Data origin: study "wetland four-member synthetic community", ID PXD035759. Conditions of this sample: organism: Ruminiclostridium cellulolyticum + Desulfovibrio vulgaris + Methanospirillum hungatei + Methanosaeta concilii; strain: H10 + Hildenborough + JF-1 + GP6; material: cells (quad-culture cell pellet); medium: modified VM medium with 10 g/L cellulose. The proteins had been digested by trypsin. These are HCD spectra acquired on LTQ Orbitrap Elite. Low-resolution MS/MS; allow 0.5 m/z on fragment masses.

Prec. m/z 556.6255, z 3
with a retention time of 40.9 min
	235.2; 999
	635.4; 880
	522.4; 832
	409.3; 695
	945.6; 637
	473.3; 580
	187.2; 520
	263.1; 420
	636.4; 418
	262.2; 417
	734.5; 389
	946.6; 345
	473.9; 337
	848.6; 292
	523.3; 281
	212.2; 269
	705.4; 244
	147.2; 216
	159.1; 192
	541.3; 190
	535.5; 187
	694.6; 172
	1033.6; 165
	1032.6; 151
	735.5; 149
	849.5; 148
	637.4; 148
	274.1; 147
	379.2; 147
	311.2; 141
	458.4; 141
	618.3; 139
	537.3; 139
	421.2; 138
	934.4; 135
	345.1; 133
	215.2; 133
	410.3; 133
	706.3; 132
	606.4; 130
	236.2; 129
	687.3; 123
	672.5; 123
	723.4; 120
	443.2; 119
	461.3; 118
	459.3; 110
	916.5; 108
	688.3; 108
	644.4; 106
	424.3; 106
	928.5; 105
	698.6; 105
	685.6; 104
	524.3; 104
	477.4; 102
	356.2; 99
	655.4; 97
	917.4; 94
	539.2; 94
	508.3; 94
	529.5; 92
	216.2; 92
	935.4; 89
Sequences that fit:
- VYTGTNSPNVLLFDK (0.99)
Formula: C76H118N18O24; Cleavages seen: 10 of 14; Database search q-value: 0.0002; Neutral mass: 1666.855 Da; Order taken from the database: V1-Y2, T3-G4, T5-N6
Matched peaks: {"235.2": "a2", "635.4": "y5", "522.4": "y4 or b5", "409.3": "y3", "945.6": "y8", "473.3": "y8^2", "263.1": "b2", "262.2": "y2", "734.5": "y6", "946.6": "y8 13C", "848.6": "y7", "705.4": "b7-H2O", "147.2": "y1", "1033.6": "b10", "1032.6": "y9", "735.5": "y6 13C", "849.5": "y7 13C", "618.3": "b6-H2O or y5-NH3", "421.2": "b4", "934.4": "b9", "410.3": "y3 13C", "706.3": "b7-H2O 13C", "723.4": "b7", "916.5": "b9-H2O", "928.5": "y8-NH3", "935.4": "b9 13C"}